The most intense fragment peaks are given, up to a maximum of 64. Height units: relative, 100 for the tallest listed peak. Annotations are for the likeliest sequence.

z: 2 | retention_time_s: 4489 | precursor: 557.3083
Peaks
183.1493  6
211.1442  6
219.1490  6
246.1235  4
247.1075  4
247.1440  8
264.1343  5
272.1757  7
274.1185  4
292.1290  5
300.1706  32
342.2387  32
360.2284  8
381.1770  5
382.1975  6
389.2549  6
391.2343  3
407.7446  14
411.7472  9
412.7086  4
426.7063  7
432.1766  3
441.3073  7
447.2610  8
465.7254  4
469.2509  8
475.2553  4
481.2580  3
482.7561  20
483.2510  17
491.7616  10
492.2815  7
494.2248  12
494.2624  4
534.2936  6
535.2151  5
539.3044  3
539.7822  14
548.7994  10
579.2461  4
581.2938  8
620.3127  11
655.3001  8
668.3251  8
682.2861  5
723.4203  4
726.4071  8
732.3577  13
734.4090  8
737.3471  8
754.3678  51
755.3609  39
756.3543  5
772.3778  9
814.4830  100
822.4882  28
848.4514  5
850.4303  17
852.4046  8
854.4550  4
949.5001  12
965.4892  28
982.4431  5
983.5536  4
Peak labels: y3 +PLL at 342.2387, y4 +V at 441.3073, y7 +PFH at 822.4882, y7^2+ at 411.7472, b2 +QY at 292.1290, b6 at 772.3778, b8^2+ +PL at 491.7616, b2-H2O at 274.1185, b5-H2O at 655.3001, b6-H2O at 754.3678, b7-NH3 at 852.4046, b7-NH3^2+ at 426.7063, b8-NH3 at 965.4892, b8-H2O^2+ at 482.7561, b8-NH3^2+ at 483.2510, a2 at 264.1343, prec-NH3^2+ at 548.7994, int PL-CO at 183.1493, int PL at 211.1442, int PFHV at 481.2580
Potential peptides:
- QYPFHVPLL, 99%
Modifications: none
Chemical formula: C56H80N12O12
Mass error: +0.2 ppm
Explained intensity: 38%
Cleavages seen: 4 of 8
Protein: Lymphotoxin-alpha (LTA, P01374)
Location: 141-149
Species: Homo sapiens
Observed mass: 1112.602 Da

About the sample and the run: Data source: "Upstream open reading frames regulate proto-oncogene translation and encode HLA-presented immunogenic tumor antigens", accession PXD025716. Origin (species): Homo sapiens. Experimental condition: material: CD34-enriched hematopoietic progenitor cells from mobilized blood; clinical group: benign (no hematological malignancy); extract: HLA class I peptides (W6/32 immunoaffinity); method: nano-LC-MS/MS, Orbitrap Fusion Lumos, CID, positive. The spectra come from peptides that were not subjected to protease digestion. How were the ions fragmented? By CID.